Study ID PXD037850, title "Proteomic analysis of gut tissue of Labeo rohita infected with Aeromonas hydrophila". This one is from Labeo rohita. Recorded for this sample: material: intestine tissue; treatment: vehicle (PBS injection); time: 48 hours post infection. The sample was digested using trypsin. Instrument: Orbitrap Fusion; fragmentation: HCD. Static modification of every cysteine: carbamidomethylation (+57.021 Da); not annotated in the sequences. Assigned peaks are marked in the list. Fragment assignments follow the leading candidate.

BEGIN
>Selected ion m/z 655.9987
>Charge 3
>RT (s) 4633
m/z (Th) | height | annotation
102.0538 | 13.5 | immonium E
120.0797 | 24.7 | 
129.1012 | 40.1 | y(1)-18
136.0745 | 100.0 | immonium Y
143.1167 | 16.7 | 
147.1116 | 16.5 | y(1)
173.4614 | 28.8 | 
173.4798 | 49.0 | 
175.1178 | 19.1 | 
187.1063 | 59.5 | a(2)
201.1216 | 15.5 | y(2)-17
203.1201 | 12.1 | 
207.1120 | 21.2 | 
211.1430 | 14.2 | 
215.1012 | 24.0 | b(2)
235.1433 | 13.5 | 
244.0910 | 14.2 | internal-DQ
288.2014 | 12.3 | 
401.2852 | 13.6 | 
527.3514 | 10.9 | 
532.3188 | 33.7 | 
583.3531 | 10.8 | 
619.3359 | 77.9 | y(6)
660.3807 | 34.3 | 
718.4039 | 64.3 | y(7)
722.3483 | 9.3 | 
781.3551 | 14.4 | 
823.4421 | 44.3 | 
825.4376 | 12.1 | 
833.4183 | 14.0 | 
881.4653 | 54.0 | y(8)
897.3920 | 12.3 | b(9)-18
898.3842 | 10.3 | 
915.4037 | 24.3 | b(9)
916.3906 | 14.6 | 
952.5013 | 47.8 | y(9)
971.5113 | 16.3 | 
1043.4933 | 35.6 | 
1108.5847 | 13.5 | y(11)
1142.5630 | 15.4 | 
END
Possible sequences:
  DVDQTEGLGVAYVSNSIAK - 0.99
Modified residues: none
Formula: C84H136N22O32
Mass error: +2.6 ppm
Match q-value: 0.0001
Precursor neutral mass: 1964.974 Da
Stretches of unproven order: D1-V2, D3-L8, S14-A18